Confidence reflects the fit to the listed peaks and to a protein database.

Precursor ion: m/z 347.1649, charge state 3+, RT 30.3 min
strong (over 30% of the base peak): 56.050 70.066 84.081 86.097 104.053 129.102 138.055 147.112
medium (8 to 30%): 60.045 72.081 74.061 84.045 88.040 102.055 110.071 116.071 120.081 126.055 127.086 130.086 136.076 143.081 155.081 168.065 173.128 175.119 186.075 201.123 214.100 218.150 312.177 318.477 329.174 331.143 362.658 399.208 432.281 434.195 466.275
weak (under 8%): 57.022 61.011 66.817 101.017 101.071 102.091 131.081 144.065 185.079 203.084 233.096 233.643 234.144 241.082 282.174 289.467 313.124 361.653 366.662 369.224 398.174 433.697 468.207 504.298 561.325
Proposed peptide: no reliable match
Precursor neutral mass: 1038.473 Da

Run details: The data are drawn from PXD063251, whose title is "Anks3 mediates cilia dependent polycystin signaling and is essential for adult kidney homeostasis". The sample was prepared from Mus musculus. Sample conditions: strain: Pkd1 flox/flox; Pax8rtTA; TetOCre; material: primary kidney cell culture; extract: anti-Anks3 immunoprecipitate, 75 kDa gel band. The enzyme used for digestion was trypsin. Instrument for these spectra: Q Exactive Plus.